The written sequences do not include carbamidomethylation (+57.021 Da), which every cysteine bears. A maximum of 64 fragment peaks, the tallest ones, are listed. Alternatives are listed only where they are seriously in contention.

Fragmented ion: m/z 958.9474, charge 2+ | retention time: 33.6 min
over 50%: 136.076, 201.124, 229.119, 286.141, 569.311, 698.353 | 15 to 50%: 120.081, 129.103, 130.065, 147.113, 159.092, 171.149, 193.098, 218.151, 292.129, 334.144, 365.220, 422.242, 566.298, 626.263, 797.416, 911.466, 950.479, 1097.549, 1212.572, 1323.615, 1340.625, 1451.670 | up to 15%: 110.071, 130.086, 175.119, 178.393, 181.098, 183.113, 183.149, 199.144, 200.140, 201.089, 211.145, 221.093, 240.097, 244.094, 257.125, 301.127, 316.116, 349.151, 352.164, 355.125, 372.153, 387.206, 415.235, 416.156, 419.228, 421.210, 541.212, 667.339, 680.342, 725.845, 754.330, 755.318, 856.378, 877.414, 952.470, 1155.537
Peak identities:
* 120.081 = Imm-F
* 129.103 = y1-H2O
* 130.086 = y1-NH3
* 136.076 = Imm-Y
* 147.113 = y1
* 159.092 = Imm-W
* 193.098 = internal-GY-CO
* 200.140 = y2-H2O
* 201.124 = a2
* 218.151 = y2
* 221.093 = internal-GY
* 229.119 = b2
* 244.094 = internal-QD
* 257.125 = internal-QQ
* 286.141 = b3
* 292.129 = internal-YQ
* 334.144 = internal-EFG
* 349.151 = internal-GYQ
* 352.164 = internal-FGF
* 365.220 = y3
* 372.153 = internal-QQD
* 416.156 = internal-DWN
* 422.242 = y4
* 569.311 = y5
* 680.342 = y6-H2O
* 698.353 = y6
* 725.845 = y12-H2O 2+
* 797.416 = y7
* 911.466 = y8
* 1097.549 = y9
* 1212.572 = y10
* 1323.615 = y11-NH3
* 1340.625 = y11
* 1451.670 = y12-NH3
ID: DLGYQQDWNVEFGFAK
Confidence in the match: 99%
Mods: none
Precursor mass error: +3.2 ppm

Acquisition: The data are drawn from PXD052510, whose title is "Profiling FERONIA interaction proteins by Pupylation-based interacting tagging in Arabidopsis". Sample: Arabidopsis thaliana. Sample conditions: strain: Col-0; extract: anti-FLAG immunoprecipitation of pupylated proteins. The enzyme used for digestion was trypsin. The instrument was Orbitrap Fusion Lumos, and the fragmentation method was HCD.